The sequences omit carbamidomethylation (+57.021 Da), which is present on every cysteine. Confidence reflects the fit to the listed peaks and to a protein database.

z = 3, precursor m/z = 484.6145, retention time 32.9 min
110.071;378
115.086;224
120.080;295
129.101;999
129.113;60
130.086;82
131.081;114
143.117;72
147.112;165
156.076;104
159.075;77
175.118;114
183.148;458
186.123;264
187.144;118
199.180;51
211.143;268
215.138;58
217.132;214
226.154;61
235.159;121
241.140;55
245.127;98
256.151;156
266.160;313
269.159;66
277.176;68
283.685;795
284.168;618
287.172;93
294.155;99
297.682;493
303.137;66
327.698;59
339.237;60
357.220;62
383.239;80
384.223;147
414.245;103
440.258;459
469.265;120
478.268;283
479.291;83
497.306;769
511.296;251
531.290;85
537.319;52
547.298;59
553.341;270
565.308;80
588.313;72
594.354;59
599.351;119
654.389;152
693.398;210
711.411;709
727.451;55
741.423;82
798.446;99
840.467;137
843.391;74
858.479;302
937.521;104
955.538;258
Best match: TGKPLPFGTLGVHK, 0.99
Calculated mass: 1450.8296 Da
Precursor mass error: -5.5 ppm
Intensity explained: 78%
Bonds covered: 12 of 13
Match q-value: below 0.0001
From protein: DNA ligase 3 (LIG3, P49916)
Residues: 568-581
Organism: Homo sapiens
Observed mass: 1450.822 Da
Residues the ladder does not order: T1-G2
Labelled peaks: 147.11 -> y1 | 284.17 -> y2 | 383.24 -> y3 | 440.26 -> y4 | 553.34 -> y5 | 277.18 -> y5++ | 654.39 -> y6 | 327.70 -> y6++ | 711.41 -> y7 | 858.48 -> y8 | 955.54 -> y9 | 478.27 -> y9++ | 159.08 -> b2 | 287.17 -> b3 | 384.22 -> b4 | 497.31 -> b5 | 594.35 -> b6 | 297.68 -> b6++ | 741.42 -> b7 | 798.45 -> b8 | 129.10 -> y1-H2O | 130.09 -> y1-NH3 | 266.16 -> y2-H2O | 693.40 -> y7-H2O | 840.47 -> y8-H2O | 937.52 -> y9-H2O | 469.27 -> y9-H2O++ | 269.16 -> b3-H2O | 479.29 -> b5-H2O | 131.08 -> a2 | 183.15 -> PL-CO internal | 186.12 -> GK internal | 187.14 -> TL-CO internal | 211.14 -> PL internal | 215.14 -> TL internal | 217.13 -> PF-CO internal | 226.15 -> KP internal | 245.13 -> PF internal | 294.16 -> GVH internal | 339.24 -> KPL internal | 110.07 -> Imm-H | 120.08 -> Imm-F

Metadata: Derived from Homo sapiens. The sample: strain: A549; material: cell lysate immunoprecipitate; extract: anti-FLAG immunoprecipitation. Protease for the digest: trypsin. The peptide ions were fragmented by HCD; the mass spectrometer was Orbitrap Exploris 480.